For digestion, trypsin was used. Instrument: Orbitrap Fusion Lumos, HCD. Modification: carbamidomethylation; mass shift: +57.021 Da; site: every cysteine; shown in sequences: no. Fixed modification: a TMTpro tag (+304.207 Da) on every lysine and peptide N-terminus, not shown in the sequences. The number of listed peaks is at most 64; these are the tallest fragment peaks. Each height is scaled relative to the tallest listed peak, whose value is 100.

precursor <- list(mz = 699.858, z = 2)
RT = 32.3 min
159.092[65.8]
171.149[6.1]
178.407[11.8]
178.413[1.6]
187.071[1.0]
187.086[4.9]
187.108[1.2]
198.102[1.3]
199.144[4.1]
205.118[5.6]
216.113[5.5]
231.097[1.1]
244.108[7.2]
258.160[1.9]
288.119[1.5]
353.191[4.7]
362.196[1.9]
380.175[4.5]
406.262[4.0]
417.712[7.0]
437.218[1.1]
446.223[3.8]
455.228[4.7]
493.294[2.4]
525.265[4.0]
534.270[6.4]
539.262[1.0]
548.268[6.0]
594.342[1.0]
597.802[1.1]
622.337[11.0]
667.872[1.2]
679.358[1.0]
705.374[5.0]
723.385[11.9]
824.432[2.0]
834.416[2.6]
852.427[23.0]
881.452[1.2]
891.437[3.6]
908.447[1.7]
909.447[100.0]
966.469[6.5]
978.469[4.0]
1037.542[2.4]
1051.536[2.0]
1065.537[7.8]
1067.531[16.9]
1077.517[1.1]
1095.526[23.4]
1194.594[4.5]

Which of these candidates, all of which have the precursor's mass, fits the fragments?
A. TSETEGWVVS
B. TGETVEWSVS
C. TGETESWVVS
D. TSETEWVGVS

Option A: TSETEGWVVS.

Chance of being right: 99%
Ion assignments: 159.092 W immonium | 171.149 int(VV-CO) | 187.071 int(EG) | 187.108 y2-H2O | 199.144 int(VV) | 205.118 y2 | 216.113 int(GW-CO) | 231.097 int(ET) | 244.108 int(GW) | 288.119 int(TEG) | 406.262 b1 | 493.294 b2 | 594.342 a3 | 622.337 b3 | 705.374 b4-H2O | 723.385 b4 | 824.432 a5 | 834.416 b5-H2O | 852.427 b5 | 881.452 a6 | 891.437 b6-H2O | 909.447 b6 | 1067.531 a7 | 1077.517 b7-H2O | 1095.526 b7 | 1194.594 b8